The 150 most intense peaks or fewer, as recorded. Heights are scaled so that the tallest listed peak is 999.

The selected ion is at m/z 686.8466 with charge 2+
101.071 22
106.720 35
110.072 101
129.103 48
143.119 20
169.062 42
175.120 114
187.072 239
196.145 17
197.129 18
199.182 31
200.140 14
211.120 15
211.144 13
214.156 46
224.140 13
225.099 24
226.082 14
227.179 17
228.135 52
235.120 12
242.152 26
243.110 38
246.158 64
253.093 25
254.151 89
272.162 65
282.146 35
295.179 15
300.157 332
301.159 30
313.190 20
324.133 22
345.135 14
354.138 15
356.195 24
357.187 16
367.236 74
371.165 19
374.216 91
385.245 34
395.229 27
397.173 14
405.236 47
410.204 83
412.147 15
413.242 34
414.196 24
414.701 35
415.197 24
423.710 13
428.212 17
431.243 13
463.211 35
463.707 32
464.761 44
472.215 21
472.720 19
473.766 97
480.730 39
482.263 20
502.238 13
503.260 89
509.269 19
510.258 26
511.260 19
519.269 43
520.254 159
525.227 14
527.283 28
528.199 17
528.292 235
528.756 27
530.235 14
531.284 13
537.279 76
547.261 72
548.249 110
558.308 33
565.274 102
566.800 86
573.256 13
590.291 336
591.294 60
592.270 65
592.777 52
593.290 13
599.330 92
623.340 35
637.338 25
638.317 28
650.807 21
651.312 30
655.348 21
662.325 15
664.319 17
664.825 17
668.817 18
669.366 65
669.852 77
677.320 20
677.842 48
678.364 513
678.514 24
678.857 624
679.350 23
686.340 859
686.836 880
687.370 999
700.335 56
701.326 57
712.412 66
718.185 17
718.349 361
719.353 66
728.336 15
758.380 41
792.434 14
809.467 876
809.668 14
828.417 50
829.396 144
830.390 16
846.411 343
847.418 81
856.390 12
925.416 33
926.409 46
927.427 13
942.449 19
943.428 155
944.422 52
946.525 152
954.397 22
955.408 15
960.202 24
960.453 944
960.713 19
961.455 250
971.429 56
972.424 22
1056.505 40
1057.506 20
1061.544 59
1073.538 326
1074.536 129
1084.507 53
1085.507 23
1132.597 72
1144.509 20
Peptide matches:
- EGIINQQSEQAR	confident
Formula: C55H93N19O22; Error: +3.2 ppm; Backbone bonds with an ion: 10 of 11; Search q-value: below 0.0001; Source protein: Nuclease SbcCD subunit C (SAMN02745219_01960, A0A1M6HAC5); Position in protein: 64-75; Neutral mass: 1371.679 Da; Residues the ladder does not order: E1-G2
Peak annotations:
imm. Q	101.071
b2-H2O	169.062
y1	175.120
b2	187.072
int II-CO	199.182
int IN-CO	200.140
int II	227.179
int IN	228.135
int NQ	243.110
y2	246.158
a3	272.162
b3-H2O	282.146
b3	300.157
b3 13C	301.159
int INQ	356.195
y3-NH3	357.187
y3	374.216
a4	385.245
b4-H2O	395.229
b4	413.242
y7-H2O++	414.701
y7++	423.710
y8-NH3++	472.215
y8-NH3++ 13C	472.720
y8++	480.730
y4	503.260
b5-H2O	509.269
b5-NH3	510.258
b5	527.283
y9-NH3++	528.756
y5	590.291
y5 13C	591.294
b6-H2O	637.338
b6-NH3	638.317
b6	655.348
parent-H2O++	677.842
y6-H2O	700.335
y6-NH3	701.326
y6	718.349
y6 13C	719.353
y7	846.411
y7 13C	847.418
y8-H2O	942.449
y8-NH3	943.428
y8	960.453
y8 13C	961.455
y9-NH3	1056.505
y9-NH3 13C	1057.506
y9	1073.538
y9 13C	1074.536

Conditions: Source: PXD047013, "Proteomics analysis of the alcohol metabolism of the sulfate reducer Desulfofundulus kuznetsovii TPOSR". Organism of origin: Desulfofundulus sp. TPOSR. The study asks which enzymes a newly isolated thermophilic sulfate reducer uses to oxidise methanol, since its methyl transferase operon is incomplete. Cells were grown with sulfate and methanol, ethanol or lactate as electron donor, in medium with or without cobalt and vitamin B12, and whole-cell proteomes were compared by label-free quantification. Conditions of this sample: strain: TPOSR (DSM 110707); genome: GCF_011393055.1; material: cells; treatment: lactate (20 mM) as electron donor; time: mid-exponential phase. For digestion, trypsin was used. Mass spectrometer Orbitrap Exploris 480, fragmentation HCD.